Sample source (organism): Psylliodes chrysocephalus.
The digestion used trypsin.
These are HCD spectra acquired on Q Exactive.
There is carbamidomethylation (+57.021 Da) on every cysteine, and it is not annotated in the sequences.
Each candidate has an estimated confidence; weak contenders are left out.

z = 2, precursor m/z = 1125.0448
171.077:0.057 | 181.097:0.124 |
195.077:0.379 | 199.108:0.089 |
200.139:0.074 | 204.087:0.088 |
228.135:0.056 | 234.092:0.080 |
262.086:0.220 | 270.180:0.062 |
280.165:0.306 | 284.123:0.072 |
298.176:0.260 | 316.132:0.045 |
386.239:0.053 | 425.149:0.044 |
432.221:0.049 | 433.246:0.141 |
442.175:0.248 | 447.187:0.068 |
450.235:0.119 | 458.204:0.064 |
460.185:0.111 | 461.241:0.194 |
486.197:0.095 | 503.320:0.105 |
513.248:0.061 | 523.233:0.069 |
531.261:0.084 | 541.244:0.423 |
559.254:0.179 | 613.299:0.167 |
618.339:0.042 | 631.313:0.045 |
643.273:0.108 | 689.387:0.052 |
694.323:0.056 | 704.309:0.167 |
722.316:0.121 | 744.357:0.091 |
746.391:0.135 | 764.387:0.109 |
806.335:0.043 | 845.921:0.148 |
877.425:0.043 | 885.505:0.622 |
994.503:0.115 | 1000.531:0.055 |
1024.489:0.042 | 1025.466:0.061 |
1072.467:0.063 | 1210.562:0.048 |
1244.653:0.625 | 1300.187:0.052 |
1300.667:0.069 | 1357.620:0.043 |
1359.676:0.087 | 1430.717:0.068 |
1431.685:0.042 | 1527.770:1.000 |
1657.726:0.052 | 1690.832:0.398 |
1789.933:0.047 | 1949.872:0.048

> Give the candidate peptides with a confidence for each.
CTPTVYPADPFDPVADAATLK
Confidence: high, 99%

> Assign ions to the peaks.
internal TP-H2O (181.097); internal TP (199.108); a2 (234.092); b2 (262.086); internal PTV-H2O (280.165); internal PAD (284.123); internal PTV (298.176); b4-H2O (442.175); internal YPAD (447.187); b4 (460.185); internal PTVY (461.241); y5 (503.320); a5 (531.261); b5-H2O (541.244); b5 (559.254); y6 (618.339); internal PADPFD (643.273); y7 (689.387); a6 (694.323); b6-H2O (704.309); b6 (722.316); y15^2 (764.387); y16^2 (845.921); y9 (885.505); y19^2 (994.503); y10 (1000.531); y12 (1244.653); y13 (1359.676); y14 (1430.717); y15 (1527.770); y16 (1690.832)

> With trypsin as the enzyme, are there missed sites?
There are none.

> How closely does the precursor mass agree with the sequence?
The error is +1.3 ppm relative to the theoretical m/z of 1125.0434.